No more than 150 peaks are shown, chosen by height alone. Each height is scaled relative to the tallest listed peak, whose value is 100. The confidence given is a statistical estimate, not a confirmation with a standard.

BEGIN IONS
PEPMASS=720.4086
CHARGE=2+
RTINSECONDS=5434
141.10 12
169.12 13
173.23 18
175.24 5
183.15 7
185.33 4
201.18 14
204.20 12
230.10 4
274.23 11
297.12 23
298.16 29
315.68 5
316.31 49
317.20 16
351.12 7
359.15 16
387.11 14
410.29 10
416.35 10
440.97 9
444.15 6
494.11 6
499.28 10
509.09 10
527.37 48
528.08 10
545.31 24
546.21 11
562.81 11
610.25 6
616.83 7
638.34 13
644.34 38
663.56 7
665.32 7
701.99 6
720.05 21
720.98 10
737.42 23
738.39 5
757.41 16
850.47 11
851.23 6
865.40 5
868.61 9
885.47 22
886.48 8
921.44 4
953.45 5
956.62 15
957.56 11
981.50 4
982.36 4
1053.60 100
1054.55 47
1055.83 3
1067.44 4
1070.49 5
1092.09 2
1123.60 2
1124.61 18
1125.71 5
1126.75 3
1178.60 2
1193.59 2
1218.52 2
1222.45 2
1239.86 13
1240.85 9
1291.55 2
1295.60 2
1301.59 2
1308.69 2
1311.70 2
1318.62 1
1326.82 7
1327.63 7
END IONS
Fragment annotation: none
Peptide matches: unidentified

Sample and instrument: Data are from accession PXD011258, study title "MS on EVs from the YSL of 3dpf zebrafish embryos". Sample organism: Danio rerio. Sample conditions: material: extracellular vesicles. The digestion used trypsin. Measured on LTQ Orbitrap (HCD). MS2 resolution: low (0.5 m/z tolerance).